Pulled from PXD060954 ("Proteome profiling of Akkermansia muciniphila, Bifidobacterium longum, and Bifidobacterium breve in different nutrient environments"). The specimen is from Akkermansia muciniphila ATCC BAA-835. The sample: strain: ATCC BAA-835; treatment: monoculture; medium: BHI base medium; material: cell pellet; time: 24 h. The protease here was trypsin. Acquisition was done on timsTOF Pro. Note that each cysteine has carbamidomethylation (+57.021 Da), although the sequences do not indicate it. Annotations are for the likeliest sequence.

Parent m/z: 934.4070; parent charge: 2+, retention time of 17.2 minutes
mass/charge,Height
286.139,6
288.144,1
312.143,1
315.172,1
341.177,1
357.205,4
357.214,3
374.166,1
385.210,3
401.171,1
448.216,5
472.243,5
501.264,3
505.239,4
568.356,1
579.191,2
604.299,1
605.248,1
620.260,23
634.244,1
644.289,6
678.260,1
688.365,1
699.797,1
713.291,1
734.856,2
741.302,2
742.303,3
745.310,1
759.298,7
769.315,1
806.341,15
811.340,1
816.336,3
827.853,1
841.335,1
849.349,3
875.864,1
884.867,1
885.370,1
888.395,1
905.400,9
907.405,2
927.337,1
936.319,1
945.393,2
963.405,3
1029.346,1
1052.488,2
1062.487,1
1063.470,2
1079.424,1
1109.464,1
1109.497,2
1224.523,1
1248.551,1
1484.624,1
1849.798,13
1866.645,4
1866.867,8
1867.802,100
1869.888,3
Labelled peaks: 448.216 [y4], 505.239 [y5], 620.260 [y6], 806.341 [y7], 905.400 [y8], 1052.488 [y9], 1109.497 [y10], 1224.523 [y11], 742.303 [y14++], 849.349 [y16++], 884.867 [y17++], 286.139 [b3], 385.210 [b4], 472.243 [b5], 644.289 [b7], 816.336 [b9], 963.405 [b10], 1062.487 [b11], 1248.551 [b12], 374.166 [y3-NH3], 888.395 [y8-NH3], 875.864 [y17-H2O++], 741.302 [b8-H2O], 945.393 [b10-H2O], 357.214 [a4], 1867.802 [parent], 885.370 [y17++ 13C]
Assignment: VADVSGDN(deam)GFVWDGGTDR
ID confidence: firm
Alternative assignments: none found
Modified residues: deamidation on N8
Elemental formula: C79H114N22O31
Precursor mass error: -1.4 ppm
Bonds covered: 13 of 17
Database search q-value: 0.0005
Protein match: Autotransporter domain-containing protein (CXU09_02975, A0AAP8NQE8)
Observed mass: 1866.799 Da
Order not fixed by the main ion series: G6-D7, G15-R18